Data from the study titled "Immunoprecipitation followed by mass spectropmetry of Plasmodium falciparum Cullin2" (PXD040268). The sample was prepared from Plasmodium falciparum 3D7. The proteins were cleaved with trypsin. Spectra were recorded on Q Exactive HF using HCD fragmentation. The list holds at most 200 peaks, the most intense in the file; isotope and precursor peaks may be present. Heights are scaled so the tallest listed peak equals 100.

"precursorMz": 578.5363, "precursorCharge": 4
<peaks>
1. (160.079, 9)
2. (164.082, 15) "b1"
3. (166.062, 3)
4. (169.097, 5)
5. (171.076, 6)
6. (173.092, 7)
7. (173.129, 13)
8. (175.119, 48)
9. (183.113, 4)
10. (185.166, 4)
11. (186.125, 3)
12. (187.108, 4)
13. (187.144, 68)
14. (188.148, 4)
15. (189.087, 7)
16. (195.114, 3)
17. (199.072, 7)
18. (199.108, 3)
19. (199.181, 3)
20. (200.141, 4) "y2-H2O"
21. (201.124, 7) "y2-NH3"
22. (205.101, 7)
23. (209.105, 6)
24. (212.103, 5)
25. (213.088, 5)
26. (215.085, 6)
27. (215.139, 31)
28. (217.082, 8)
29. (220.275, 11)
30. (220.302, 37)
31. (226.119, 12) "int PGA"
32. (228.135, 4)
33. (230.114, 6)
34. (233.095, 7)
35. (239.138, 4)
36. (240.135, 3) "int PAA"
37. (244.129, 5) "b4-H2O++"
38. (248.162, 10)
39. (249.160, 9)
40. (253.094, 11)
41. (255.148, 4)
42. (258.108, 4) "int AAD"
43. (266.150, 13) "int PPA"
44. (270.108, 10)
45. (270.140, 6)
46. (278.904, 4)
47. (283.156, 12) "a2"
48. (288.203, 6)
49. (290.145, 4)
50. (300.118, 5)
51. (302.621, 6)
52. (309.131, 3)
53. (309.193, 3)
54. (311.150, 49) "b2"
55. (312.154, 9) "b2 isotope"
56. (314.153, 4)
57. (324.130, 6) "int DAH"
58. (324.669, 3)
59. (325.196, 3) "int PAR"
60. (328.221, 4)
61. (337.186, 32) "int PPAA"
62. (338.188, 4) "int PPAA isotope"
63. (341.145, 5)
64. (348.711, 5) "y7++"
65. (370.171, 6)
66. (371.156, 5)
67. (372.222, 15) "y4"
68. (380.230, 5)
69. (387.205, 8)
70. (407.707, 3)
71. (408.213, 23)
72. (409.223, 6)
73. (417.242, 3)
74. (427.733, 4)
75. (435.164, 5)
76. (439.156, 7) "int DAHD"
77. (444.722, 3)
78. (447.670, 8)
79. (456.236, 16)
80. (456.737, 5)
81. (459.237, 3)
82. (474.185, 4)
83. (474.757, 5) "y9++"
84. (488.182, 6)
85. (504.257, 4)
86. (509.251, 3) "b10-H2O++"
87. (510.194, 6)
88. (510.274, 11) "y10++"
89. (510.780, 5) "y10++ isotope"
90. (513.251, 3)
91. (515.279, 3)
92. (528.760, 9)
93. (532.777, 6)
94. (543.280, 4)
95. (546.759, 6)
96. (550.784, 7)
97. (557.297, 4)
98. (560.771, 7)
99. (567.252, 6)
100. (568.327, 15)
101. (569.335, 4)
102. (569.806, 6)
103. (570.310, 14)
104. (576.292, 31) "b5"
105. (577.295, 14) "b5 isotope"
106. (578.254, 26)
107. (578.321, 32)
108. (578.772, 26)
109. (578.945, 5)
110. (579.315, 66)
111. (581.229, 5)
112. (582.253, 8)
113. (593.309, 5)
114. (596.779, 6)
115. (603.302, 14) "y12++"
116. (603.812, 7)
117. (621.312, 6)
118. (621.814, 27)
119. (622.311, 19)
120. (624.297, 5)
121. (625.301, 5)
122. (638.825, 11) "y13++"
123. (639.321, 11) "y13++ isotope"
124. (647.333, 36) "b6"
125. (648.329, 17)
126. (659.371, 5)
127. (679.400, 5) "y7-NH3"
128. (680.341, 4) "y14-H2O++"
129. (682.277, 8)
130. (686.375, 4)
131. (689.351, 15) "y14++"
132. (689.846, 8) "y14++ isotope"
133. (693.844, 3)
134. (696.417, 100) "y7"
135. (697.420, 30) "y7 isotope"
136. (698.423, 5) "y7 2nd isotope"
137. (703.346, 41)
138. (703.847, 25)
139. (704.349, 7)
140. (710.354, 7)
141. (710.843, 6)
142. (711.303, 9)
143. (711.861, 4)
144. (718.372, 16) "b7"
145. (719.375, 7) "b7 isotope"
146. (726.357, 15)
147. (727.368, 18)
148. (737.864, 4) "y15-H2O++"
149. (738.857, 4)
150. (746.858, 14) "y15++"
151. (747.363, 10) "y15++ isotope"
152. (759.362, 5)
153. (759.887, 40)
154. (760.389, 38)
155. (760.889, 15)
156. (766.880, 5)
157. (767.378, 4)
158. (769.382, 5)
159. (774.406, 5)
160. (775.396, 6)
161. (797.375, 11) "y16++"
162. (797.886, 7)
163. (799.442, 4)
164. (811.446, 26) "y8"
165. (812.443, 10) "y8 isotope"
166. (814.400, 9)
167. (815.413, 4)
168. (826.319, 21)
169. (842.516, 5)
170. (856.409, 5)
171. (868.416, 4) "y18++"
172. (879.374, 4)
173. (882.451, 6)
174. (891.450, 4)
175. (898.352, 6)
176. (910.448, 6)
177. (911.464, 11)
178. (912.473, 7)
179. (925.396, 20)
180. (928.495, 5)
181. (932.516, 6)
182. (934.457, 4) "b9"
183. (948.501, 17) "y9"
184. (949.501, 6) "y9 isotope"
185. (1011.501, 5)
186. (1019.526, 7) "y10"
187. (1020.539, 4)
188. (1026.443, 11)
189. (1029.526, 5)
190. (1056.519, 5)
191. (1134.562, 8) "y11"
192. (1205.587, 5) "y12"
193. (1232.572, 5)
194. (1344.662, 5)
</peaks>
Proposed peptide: [+26.0157]-HFPPAAATDTAADAHDPARPGAK (confidence 85%); else anything else (confidence 15%)
Monoisotopic mass: 2310.1141 Da
Mass error: +0.8 ppm
Bonds covered: 15 of 22
Source protein: Alpha-2-macroglobulin (A2M, Q7SIH1)
Position in protein: 941-963
Neutral mass: 2310.116 Da